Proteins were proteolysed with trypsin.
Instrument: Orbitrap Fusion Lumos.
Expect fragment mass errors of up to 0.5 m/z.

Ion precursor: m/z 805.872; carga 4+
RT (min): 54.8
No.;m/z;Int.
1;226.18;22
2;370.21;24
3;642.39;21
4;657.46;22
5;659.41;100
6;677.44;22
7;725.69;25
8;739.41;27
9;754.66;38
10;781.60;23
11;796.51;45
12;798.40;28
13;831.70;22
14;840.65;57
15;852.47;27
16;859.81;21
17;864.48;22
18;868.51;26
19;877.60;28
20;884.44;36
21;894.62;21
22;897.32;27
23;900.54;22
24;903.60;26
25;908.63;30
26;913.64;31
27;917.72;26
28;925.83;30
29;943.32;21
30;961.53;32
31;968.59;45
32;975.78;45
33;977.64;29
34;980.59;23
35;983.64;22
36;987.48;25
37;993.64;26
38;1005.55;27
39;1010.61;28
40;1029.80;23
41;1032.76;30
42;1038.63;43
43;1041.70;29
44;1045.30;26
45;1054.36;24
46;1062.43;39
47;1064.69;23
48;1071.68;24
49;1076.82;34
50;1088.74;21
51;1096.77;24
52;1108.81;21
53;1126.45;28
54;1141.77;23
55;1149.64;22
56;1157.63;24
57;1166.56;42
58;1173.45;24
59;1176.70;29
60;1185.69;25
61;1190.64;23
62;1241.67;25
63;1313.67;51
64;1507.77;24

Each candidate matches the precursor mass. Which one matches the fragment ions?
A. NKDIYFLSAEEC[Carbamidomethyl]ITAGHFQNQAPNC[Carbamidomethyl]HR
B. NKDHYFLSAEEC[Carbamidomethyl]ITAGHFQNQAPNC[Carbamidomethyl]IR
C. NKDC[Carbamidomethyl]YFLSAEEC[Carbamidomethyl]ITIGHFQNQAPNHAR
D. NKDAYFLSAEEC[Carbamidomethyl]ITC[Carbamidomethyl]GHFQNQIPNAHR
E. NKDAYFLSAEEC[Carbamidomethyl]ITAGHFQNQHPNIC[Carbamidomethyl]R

E; NKDAYFLSAEEC[Carbamidomethyl]ITAGHFQNQHPNIC[Carbamidomethyl]R. Number of matched b and y ions: 6 for A, 7 for B, 7 for C, 13 for D and 19 for E.

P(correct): 99%
Assignments: 659.41 y5+, 796.51 y6+, 1038.63 y8+, 1166.56 y9+, 1313.67 y10+, 657.46 y10++, 1507.77 y12+, 754.66 y12++, 840.65 y14++, 897.32 y15++, 1041.70 y17++, 1141.77 y19++, 1241.67 y21++, 739.41 b6+, 370.21 b6++, 852.47 b7+, 1010.61 b9+, 642.39 y5-NH3+, 226.18 b2-NH3+, 993.64 y25+++ or b9-NH3+